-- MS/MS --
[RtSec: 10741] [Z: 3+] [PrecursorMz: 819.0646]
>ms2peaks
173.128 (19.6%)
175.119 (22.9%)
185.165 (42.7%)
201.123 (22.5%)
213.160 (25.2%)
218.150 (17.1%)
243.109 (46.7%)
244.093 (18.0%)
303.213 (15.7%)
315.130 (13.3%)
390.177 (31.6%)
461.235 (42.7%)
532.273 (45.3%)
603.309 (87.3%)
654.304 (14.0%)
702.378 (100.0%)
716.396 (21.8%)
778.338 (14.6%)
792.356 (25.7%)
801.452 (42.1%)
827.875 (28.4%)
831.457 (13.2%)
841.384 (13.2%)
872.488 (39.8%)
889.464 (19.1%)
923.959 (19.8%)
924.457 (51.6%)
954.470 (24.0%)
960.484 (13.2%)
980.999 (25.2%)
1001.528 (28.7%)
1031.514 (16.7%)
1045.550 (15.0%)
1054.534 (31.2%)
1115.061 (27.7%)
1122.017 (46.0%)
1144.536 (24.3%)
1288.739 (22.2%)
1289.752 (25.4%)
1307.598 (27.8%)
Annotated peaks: y2 +AK = 218.15; y5 +GAD = 461.24; y6 +A = 532.27; y7 +A = 603.31; y8 +V = 702.38; y9 +V = 801.45; y10 +A = 872.49; y11 +E = 1001.53; y21^2 = 1122.02; b2 +VL = 213.16; b10 = 1144.54; b11 +Y = 1307.60; b11^2 = 654.30; b13^2 +FE = 792.36; b14^2 +A = 827.88; y2-17 = 201.12; a2 = 185.17; int GAD = 244.09; int AGAD = 315.13
Likeliest peptide: VLTDERPM[Oxidation]ADYFEAVVAAGADAK
Chance of being right: 0.99
Formula: C107H167N27O37S | Monoisotopic mass: 2454.1737 Da | Explained intensity: 58% | Cleavages seen: 11 of 22 | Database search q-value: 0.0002 | Stretches of unproven order: V1-L2, T3-D10, G19-D21, A22-K23

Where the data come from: Recorded for this sample: organism: Synechococcus; treatment: cyanophage infection. Protease used: trypsin. Spectra from Q Exactive, fragmentation method HCD.